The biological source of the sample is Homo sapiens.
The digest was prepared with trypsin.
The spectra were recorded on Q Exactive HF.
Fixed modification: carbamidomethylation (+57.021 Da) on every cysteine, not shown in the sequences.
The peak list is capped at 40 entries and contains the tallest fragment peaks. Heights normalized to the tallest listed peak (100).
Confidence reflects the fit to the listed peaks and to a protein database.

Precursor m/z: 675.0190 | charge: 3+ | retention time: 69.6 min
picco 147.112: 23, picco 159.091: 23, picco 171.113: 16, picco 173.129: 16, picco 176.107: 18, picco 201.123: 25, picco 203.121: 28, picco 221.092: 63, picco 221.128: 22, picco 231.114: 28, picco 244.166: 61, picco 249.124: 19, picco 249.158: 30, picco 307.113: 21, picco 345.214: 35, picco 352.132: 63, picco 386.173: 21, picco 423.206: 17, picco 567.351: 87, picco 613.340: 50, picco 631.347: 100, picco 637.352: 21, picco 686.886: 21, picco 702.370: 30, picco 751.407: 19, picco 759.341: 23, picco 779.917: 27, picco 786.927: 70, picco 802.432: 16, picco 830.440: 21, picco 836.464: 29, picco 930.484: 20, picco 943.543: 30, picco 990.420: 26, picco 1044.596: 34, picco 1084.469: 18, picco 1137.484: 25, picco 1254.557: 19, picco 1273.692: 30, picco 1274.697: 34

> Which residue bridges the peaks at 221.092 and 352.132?
Gap: 131.040 | Match: methionine (M) | Residue mass: 131.040

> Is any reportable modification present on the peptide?
Yes. To report: deamidation on Q6.

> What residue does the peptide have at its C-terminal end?
K (lysine).

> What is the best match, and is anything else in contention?
YGMVAQ(deam)VTQTLKLEDTPK (98%)

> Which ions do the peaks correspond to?
786.93 (y14++); 221.09 (b2); 352.13 (b3); 244.17 (y2); 345.21 (y3); 1044.60 (y9); 1274.70 (y11 13C); 943.54 (y8); 1273.69 (y11); 702.37 (y6); 836.46 (y15++); 231.11 (int(MV)); 203.12 (int(MV-CO)); 201.12 (int(VT)); 147.11 (y1); 686.89 (y12++); 637.35 (y11++); 930.48 (y17++); 751.41 (y13++); 173.13 (int(VT-CO)); 171.11 (int(VA))

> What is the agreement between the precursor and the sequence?
Compared with the calculated m/z (675.0187), the error amounts to +0.4 ppm.

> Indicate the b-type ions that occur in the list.
b2 and b3.

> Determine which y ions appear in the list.
y1, y2, y3, y6, y8, y9, y11, y12, y13, y14, y15 and y17.